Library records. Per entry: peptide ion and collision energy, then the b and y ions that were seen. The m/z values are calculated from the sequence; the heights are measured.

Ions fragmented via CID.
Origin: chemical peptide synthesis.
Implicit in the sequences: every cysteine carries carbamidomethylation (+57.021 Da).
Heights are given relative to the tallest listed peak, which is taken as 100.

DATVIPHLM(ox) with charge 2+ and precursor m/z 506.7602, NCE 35
166.053	11	y1
187.071	11	b2
257.128	1	y4++
279.137	22	y2
288.119	30	b3
313.670	3	y5++
363.204	2	y6++
387.187	48	b4
413.728	63	y7++
416.196	6	y3
424.237	4	b8++
500.271	8	b5
513.249	66	y4
597.324	2	b6
626.333	100	y5
725.401	58	y6
734.383	5	b7
826.449	23	y7
847.467	6	b8
897.486	1	y8

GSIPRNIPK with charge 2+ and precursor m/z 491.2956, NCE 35
145.061	1	b2
147.113	1	y1
236.150	1	y4++
244.166	35	y2
256.153	1	b5++
258.145	1	b3
313.174	1	b6++
314.200	1	y5++
355.198	2	b4
357.250	1	y3
362.727	38	y6++
369.716	1	b7++
418.243	7	b8++
419.269	11	y7++
462.785	3	y8++
471.293	1	y4
511.299	1	b5
625.342	5	b6
627.394	1	y5
724.446	50	y6
738.426	100	b7
835.478	1	b8
837.531	1	y7
924.562	1	y8

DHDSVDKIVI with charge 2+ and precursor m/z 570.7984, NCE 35
231.170	7	y2
253.093	9	b2
294.192	1	y5++
335.127	1	b6++
344.254	1	y3
368.120	4	b3
387.242	1	y7++
399.175	1	b7++
455.717	17	b8++
472.349	2	y4
505.251	100	b9++
513.285	10	y9++
554.221	7	b5
587.376	2	y5
669.247	5	b6
686.445	1	y6
773.477	4	y7
797.342	8	b7
888.504	6	y8
910.427	15	b8
1009.495	7	b9
1025.563	1	y9

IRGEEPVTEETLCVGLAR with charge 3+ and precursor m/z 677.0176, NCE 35
246.156	18	y2
258.169	2	y5++
270.192	2	b2
327.214	3	b3
338.184	7	y6++
359.240	43	y3
391.214	5	b7++
394.726	7	y7++
416.262	89	y4
441.738	17	b8++
445.250	7	y8++
456.257	7	b4
506.259	9	b9++
515.330	45	y5
570.780	32	b10++
574.292	7	y10++
585.299	17	b5
621.304	52	b11++
624.816	14	y11++
675.361	1	y6
682.352	3	b6
722.877	3	y13++
757.861	48	b13++
781.420	26	b7
788.445	29	y7
807.396	99	b14++
835.906	83	b15++
851.919	4	y15++
880.430	11	y16++
882.468	11	b8
889.492	20	y8
892.448	100	b16++
927.967	38	b17++
958.481	3	y17++
1011.511	7	b9
1018.535	5	y9
1140.553	4	b10
1147.578	1	y10
1241.601	4	b11
1248.625	1	y11
1354.685	3	b12

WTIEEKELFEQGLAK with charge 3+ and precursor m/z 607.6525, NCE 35
218.150	2	y2
288.134	7	b2
323.182	1	y6++
331.234	1	y3
388.255	5	y4
394.203	1	b6++
396.716	9	y7++
401.218	1	b3
453.258	3	y8++
458.724	1	b7++
515.266	3	b8++
516.314	9	y5
530.261	2	b4
581.827	4	y10++
588.800	3	b9++
645.357	16	y6
646.348	16	y11++
653.322	1	b10++
659.304	1	b5
710.870	26	y12++
717.351	1	b11++
745.862	1	b12++
767.412	100	y13++
787.398	1	b6
792.425	19	y7
802.404	1	b13++
817.935	25	y14++
837.922	7	b14++
905.509	2	y8
916.441	2	b7
1029.525	2	b8
1034.552	1	y9
1162.647	1	y10
1176.594	1	b9
1291.689	1	y11
1305.636	1	b10
1533.816	1	y13